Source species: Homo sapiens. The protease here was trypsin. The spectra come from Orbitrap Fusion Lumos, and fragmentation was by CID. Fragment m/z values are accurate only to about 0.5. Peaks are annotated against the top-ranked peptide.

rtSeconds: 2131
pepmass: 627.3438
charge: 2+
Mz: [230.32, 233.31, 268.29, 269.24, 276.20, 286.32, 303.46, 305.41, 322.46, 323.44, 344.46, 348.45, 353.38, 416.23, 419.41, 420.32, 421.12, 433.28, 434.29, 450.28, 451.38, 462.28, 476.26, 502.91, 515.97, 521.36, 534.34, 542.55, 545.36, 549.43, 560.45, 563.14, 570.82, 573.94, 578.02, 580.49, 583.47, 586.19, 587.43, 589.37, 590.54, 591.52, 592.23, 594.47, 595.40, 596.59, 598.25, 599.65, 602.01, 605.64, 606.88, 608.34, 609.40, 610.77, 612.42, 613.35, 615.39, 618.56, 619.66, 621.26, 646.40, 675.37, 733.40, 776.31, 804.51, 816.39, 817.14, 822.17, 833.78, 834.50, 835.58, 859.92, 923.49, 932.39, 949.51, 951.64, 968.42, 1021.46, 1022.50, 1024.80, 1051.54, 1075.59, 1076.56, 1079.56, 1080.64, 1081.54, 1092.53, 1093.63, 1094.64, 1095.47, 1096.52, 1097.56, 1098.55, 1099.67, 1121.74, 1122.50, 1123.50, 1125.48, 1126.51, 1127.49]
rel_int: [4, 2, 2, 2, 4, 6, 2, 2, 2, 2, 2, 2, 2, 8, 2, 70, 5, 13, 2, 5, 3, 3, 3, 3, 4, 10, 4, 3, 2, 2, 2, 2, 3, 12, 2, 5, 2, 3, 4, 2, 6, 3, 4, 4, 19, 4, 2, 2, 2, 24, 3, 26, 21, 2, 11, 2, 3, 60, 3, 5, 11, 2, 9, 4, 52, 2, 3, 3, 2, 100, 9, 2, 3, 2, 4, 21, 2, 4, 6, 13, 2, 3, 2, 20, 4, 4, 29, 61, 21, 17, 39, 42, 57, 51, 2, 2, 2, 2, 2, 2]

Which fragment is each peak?
| m/z | ion |
|---|---|
| 834.50 | y7 |
| 420.32 | b1 |
| 618.56 | precursor-H2O++ |
| 804.51 | b5 |
| 608.34 | b3 |
| 951.64 | b6 |
| 1079.56 | b7 |
| 433.28 | y3-NH3 |
| 646.40 | y5 |
| 521.36 | b2 |
| 835.58 | y7 isotope |
| 733.40 | y6 |
| 421.12 | b1 isotope |
| 450.28 | y3 |
| 1080.64 | b7 isotope |
| 816.39 | y7-H2O |
| 434.29 | y3-NH3 isotope |

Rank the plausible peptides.
- (+304.21)-DTSPVFQR 99%

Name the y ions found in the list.
y3, y5, y6 and y7.